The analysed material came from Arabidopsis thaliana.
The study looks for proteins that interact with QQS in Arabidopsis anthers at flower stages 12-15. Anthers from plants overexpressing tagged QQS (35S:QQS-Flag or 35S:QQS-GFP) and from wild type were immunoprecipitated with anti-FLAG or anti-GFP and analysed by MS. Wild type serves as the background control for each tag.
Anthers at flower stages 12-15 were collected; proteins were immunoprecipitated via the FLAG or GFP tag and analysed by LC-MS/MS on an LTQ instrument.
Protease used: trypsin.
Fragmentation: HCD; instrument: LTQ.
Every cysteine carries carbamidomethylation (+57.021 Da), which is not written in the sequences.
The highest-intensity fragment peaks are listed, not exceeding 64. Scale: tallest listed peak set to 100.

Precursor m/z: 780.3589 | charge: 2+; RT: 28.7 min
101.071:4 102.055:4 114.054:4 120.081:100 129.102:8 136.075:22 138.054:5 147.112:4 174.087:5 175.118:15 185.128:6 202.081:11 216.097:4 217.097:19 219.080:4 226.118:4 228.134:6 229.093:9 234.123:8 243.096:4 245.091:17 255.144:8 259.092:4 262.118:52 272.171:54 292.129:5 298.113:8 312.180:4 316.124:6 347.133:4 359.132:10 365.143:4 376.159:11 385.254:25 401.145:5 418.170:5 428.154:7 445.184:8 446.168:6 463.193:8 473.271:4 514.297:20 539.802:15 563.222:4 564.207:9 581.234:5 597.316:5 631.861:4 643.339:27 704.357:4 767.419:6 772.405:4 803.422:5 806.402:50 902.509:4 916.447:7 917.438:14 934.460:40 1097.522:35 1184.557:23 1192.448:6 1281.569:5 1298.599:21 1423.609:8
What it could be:
#1 FNNSYQYEELPR (0.99)
PTMs: none
Elemental formula: C70H98N18O23
Monoisotopic mass: 1558.7052 Da
Cleavages seen: 10 of 11
Source protein: Putative retroelement pol polyprotein (At2g06950, Q9SLL4)
Location: 303-314
Measured neutral mass: 1558.703 Da
Ion assignments:
101.071:4[Q immonium] 102.055:4[E immonium] 114.054:4[?] 120.081:100[F immonium] 129.102:8[?] 136.075:22[Y immonium] 138.054:5[?] 147.112:4[?] 174.087:5[int(NS-CO)] 175.118:15[y1] 185.128:6[?] 202.081:11[int(NS)] 216.097:4[?] 217.097:19[?] 219.080:4[?] 226.118:4[?] 228.134:6[?] 229.093:9[int(NN)] 234.123:8[a2] 243.096:4[?] 245.091:17[b2-NH3] 255.144:8[y2-NH3] 259.092:4[int(EE)] 262.118:52[b2] 272.171:54[y2] 292.129:5[int(YQ)] 298.113:8[int(NNS-H2O)] 312.180:4[?] 316.124:6[int(NNS)] 347.133:4[int(NSY-H2O)] 359.132:10[b3-NH3] 365.143:4[int(NSY)] 376.159:11[b3] 385.254:25[y3] 401.145:5[?] 418.170:5[?] 428.154:7[?] 445.184:8[b4-H2O] 446.168:6[b4-NH3] 463.193:8[b4] 473.271:4[?] 514.297:20[y4] 539.802:15[?] 563.222:4[?] 564.207:9[?] 581.234:5[?] 597.316:5[?] 631.861:4[?] 643.339:27[y5] 704.357:4[?] 767.419:6[?] 772.405:4[?] 803.422:5[?] 806.402:50[y6] 902.509:4[?] 916.447:7[y7-H2O] 917.438:14[y7-NH3] 934.460:40[y7] 1097.522:35[y8] 1184.557:23[y9] 1192.448:6[?] 1281.569:5[y10-NH3] 1298.599:21[y10] 1423.609:8[?]